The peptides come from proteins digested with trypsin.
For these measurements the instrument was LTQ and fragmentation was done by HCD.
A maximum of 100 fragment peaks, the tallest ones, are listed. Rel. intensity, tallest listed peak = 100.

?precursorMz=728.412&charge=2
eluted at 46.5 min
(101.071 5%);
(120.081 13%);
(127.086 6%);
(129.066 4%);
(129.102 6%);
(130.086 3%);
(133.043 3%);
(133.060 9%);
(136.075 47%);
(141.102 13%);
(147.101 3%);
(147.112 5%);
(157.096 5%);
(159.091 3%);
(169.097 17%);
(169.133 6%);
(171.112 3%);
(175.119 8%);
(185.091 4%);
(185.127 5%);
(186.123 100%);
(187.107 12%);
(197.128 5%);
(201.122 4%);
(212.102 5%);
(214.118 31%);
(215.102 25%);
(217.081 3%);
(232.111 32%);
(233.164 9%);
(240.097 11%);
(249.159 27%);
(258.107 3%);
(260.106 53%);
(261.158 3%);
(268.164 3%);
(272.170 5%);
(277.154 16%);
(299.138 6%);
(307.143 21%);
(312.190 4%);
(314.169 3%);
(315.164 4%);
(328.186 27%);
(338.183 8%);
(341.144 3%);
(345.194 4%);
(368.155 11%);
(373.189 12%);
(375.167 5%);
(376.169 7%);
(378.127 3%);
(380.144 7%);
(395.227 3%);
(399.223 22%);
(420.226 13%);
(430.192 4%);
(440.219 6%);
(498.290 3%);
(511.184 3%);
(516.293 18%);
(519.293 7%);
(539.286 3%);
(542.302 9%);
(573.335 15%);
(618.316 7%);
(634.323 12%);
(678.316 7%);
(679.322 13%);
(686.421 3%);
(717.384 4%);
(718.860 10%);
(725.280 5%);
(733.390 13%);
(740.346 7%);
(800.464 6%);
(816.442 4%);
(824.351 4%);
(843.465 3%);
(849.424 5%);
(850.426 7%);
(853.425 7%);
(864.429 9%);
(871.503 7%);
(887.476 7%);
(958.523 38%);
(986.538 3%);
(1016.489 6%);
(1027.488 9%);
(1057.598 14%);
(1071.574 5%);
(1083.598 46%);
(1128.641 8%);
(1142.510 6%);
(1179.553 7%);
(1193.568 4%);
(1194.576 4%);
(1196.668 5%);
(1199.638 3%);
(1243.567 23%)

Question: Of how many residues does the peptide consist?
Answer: 14 residues.

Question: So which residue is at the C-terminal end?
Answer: The residue is arginine (R).

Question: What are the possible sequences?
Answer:
1. DVLAVSANLPTLSR [confident]

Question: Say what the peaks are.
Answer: y1 at 175.119; a2 at 187.107; b2 at 215.102; b3 at 328.186; b4 at 399.223; b5 at 498.290; y5 at 573.335; y6 at 686.421; y7 at 800.464; y8 at 871.503; y9 at 958.523; y10 at 1057.598; y11 at 1128.641
Looks chimeric with: NVTDYMVDVIC[Carbamidomethyl]K, charge 2, m/z 728.84; its peaks: y1 at 147.112; b2 at 214.118; y2 at 307.143; b3 at 315.164; y3 at 420.226; b4 at 430.192; y4 at 519.293; y5 at 634.323; y6 at 733.390; y7 at 864.429; y8 at 1027.488; y10 at 1243.567